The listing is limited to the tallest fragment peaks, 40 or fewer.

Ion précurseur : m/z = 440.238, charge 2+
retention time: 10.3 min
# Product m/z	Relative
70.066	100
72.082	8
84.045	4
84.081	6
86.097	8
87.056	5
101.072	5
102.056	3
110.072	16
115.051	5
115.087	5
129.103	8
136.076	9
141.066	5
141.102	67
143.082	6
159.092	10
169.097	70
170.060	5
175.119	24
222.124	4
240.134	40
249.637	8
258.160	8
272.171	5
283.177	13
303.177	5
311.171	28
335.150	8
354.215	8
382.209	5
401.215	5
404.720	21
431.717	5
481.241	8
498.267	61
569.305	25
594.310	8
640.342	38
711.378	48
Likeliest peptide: APAAAPPER (confidence 99%)
Modified residues: none | Molecular formula: C38H62N12O12 | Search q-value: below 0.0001 | Source protein: Peptidase, M16 (Pitrilysin) family (MXAN_1141, Q1DD72) | Residues: 496-504 | Measured neutral mass: 878.461 Da | Stretches of unproven order: P7-E8
Peak annotations:
* 70.066 = imm P
* 84.045 = imm E-H2O
* 102.056 = imm E
* 115.087 = internal AA-CO
* 141.102 = a2
* 143.082 = internal AA
* 169.097 = b2
* 175.119 = y1
* 222.124 = b3-H2O
* 240.134 = b3
* 249.637 = y4²⁺
* 283.177 = a4
* 311.171 = b4
* 354.215 = a5
* 382.209 = b5
* 401.215 = y3
* 404.720 = y8²⁺
* 481.241 = y4-NH3
* 498.267 = y4
* 569.305 = y5
* 640.342 = y6
* 711.378 = y7

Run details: Biological source: Myxococcus xanthus DK 1622. Recorded for this sample: strain: DK1622 derivative. Enzyme: trypsin. Measured on Q Exactive.